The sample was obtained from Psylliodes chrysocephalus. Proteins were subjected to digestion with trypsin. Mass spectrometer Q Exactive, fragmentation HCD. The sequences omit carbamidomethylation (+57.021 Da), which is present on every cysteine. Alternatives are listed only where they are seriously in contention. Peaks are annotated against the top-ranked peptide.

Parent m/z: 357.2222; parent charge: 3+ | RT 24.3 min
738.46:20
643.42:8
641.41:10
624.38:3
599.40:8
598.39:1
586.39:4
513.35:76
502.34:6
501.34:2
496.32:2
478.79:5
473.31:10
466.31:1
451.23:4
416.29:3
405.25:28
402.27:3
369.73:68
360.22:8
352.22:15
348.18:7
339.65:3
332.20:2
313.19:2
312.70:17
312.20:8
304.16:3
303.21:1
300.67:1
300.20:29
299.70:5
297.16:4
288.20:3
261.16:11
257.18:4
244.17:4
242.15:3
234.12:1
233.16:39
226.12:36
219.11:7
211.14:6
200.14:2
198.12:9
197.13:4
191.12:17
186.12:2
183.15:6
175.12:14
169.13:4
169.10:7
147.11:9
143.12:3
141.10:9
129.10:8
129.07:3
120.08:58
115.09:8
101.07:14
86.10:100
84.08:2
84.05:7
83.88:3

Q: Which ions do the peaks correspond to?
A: 86.10 -> immonium L/I, 513.35 -> y4+, 369.73 -> y6++, 120.08 -> immonium F, 233.16 -> a2+, 226.12 -> internal PQ, 405.25 -> y7++, 738.46 -> y6+, 191.12 -> internal FA-CO, 312.70 -> y5-NH3++, 101.07 -> immonium Q, 175.12 -> y1+, 261.16 -> b2+, 641.41 -> y5+, 198.12 -> internal PQ-CO, 141.10 -> internal AP-CO, 84.05 -> immonium Q-NH3, 169.10 -> internal AP, 219.11 -> internal FA, 183.15 -> internal PL-CO, 211.14 -> internal PL, 478.79 -> y8++, 297.16 -> internal APQ, 257.18 -> y4++, 624.38 -> y5-NH3+, 200.14 -> y3-NH3++, 84.08 -> immonium K-NH3, 496.32 -> y4-NH3+, 332.20 -> b3+, 303.21 -> y2+

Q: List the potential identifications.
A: LFAPQPLKR
P(correct): 0.99

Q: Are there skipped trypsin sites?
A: Yes: after K8 (1 in all).

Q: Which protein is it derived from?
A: Serpin domain-containing protein (PSYICH_LOCUS9329, A0A9P0GCA1), residues 271 to 279.

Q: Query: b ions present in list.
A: b2 and b3.